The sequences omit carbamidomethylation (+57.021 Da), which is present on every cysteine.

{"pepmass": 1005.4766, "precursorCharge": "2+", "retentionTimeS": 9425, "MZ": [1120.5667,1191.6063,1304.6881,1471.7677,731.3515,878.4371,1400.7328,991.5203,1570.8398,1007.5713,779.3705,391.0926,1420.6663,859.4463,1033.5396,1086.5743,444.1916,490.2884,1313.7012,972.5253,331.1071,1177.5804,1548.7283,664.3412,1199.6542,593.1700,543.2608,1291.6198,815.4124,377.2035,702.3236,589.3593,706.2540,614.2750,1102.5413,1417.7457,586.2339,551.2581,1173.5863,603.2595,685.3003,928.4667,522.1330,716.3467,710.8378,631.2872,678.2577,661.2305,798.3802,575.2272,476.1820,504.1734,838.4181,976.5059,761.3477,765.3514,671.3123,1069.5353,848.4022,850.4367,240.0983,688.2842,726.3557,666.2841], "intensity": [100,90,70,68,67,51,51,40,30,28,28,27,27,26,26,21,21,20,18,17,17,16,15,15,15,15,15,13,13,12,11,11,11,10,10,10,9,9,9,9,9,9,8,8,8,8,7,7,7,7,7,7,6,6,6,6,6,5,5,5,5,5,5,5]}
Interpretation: AMCDDIIASGCNLVITEK
Est. probability: 99%
Mass error: +5.9 ppm
Matched intensity: 35%
Bond coverage: 9 of 17
Protein match: T-complex protein 1 subunit gamma (BN1205_043850, B9Q045)
Residues: 280-297
Protein's organism: Toxoplasma gondii
Stretches of unproven order: A1-D5, C11-L13, T16-K18
Explained peaks: 377.20 is y3, 391.09 is CDD internal, 490.29 is y4, 504.17 is CDDI internal, 522.13 is MCDD internal, 589.36 is y5, 593.17 is b5, 678.26 is a6, 706.25 is b6, 815.41 is y15-H2O(2+), 976.51 is y8, 1033.54 is y9, 1120.57 is y10, 1173.59 is y11-H2O, 1191.61 is y11, 1304.69 is y12

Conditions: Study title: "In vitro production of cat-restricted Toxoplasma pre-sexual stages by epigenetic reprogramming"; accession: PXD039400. The study's record names Homo sapiens and Toxoplasma gondii RH. Experimental condition: strain: RH AP2XII-1 mAID / AP2XI-2 mAID; material: infected human foreskin fibroblast cells; genotype: AP2XII-1 and AP2XI-2 conditional double knockdown (auxin-inducible degron); treatment: indole-3-acetic acid (AP2 depletion); time: 48 h; medium: DMEM with 10% fetal bovine serum. Protein cleavage by trypsin. Source instrument: Q Exactive HF.